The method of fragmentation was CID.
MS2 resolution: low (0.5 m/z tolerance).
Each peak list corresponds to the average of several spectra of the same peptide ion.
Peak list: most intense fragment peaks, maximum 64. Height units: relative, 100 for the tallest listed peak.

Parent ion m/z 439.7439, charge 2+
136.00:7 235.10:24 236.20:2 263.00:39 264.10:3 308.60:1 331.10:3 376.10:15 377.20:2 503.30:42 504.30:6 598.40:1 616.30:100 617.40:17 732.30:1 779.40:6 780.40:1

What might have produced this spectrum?
VYLPQMK (secure)

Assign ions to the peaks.
616.30: y5 | 503.30: y4 | 263.00: b2 | 235.10: a2 | 617.40: y5 isotope | 376.10: b3 | 136.00: imm Y | 779.40: y6 | 504.30: y4 isotope | 377.20: b3 isotope | 780.40: y6 isotope | 732.30: b6

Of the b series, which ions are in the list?
b2, b3 and b6.

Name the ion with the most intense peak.
m/z 616.30 is labelled y5, which refers to the last 5 residues (LPQMK), charge 1+.

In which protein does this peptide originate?
Ovalbumin-related protein X (SERPINB14C, P01013), residues 125 to 131.